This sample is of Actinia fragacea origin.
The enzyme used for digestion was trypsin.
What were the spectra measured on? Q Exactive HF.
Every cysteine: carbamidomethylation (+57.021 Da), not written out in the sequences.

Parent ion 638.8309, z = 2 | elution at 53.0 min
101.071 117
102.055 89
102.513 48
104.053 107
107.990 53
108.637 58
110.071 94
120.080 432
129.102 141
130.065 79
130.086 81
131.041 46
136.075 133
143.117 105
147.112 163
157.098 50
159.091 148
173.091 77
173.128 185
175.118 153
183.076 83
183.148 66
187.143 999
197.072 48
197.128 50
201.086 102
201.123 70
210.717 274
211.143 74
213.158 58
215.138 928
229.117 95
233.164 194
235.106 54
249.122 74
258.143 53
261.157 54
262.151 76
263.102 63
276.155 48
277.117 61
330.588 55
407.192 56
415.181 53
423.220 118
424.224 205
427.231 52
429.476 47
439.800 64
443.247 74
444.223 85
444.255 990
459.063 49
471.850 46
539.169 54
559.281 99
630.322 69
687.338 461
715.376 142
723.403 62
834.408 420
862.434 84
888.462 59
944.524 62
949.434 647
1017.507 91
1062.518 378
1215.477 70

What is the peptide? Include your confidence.
1. TLLDFGADPTAR	99%

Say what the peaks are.
175.12 -> y1; 444.26 -> y4; 559.28 -> y5; 630.32 -> y6; 687.34 -> y7; 834.41 -> y8; 949.43 -> y9; 1062.52 -> y10; 215.14 -> b2; 443.25 -> b4; 427.23 -> y4-17; 197.13 -> b2-18; 187.14 -> a2; 173.09 -> int(TA); 201.12 -> int(LD-28); 229.12 -> int(LD); 235.11 -> int(DF-28); 263.10 -> int(DF); 120.08 -> immonium F

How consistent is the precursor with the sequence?
The theoretical value, m/z 638.8302, yields a relative error of +1.0 ppm.

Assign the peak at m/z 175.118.
The ion at m/z 175.118 is y1, corresponding to the last residue (R), charge 1+.

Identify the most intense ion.
Assignment for m/z 187.143: a2, i.e. the first 2 residues (TL), charge 1+, minus CO.